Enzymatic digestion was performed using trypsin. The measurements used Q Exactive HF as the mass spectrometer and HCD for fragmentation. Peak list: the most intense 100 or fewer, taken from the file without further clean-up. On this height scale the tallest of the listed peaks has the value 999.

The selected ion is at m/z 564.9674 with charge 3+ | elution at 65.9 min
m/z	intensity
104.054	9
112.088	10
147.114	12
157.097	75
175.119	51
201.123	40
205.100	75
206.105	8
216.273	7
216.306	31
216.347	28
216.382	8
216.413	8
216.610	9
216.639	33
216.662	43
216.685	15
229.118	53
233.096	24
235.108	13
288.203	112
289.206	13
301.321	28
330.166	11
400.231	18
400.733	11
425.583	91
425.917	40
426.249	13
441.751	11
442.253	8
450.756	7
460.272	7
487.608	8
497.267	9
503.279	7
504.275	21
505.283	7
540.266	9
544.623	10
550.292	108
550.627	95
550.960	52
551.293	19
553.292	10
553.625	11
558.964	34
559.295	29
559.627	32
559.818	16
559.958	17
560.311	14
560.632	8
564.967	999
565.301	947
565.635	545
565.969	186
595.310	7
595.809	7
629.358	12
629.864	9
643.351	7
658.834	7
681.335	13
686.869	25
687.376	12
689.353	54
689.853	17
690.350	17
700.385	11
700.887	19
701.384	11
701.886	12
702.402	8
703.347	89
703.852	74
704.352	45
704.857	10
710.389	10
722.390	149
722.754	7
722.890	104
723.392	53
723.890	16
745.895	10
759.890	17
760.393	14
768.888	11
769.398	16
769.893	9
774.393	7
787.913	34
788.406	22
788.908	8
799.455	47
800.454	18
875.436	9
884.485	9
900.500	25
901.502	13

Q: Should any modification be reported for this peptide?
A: No, nothing to report.

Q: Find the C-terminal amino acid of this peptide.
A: Arginine, R.

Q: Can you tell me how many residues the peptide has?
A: 14 residues in total.

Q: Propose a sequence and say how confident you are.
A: TMADRILTMRSELR
Conf.: 99%

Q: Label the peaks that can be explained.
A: imm M = 104.054; imm R-NH3 = 112.088; y(1) = 175.119; a(2) = 205.100; a(2) iso1 = 206.105; b(2) = 233.096; y(2) = 288.203; y(2) iso1 = 289.206; y(8)(2+) = 503.279; y(4) = 504.275; y(4) iso1 = 505.283; precursor-H2O(3+) = 558.964; precursor-H2O(3+) iso1 = 559.295; precursor-H2O(3+) iso2 = 559.627; y(9)(2+) = 559.818; precursor-H2O(3+) iso3 = 559.958; precursor(3+) = 564.967; precursor(3+) iso1 = 565.301; precursor(3+) iso2 = 565.635; precursor(3+) iso3 = 565.969; b(10)(2+) = 595.310; b(10)(2+) iso1 = 595.809; y(10)-NH3(2+) = 629.358; y(10)-NH3(2+) iso1 = 629.864; y(5)-NH3 = 643.351; y(11)-NH3(2+) = 686.869; y(11)-NH3(2+) iso1 = 687.376; b(12)(2+) = 703.347; b(12)(2+) iso1 = 703.852; b(12)(2+) iso2 = 704.352; b(12)(2+) iso3 = 704.857; y(12)-NH3(2+) = 722.390; y(12)-NH3(2+) iso1 = 722.890; y(12)-NH3(2+) iso2 = 723.392; y(12)-NH3(2+) iso3 = 723.890; b(13)(2+) = 759.890; b(13)(2+) iso1 = 760.393; y(6)-NH3 = 774.393; y(13)-NH3(2+) = 787.913; y(7)-NH3 = 875.436
Probable co-eluting peptide: VETPLEEAIK (2+, m/z 564.81): y(1) = 147.114; b(2) = 229.118; b(3) = 330.166; y(4) = 460.272; y(6) = 702.402; y(7) = 799.455; y(8) = 900.500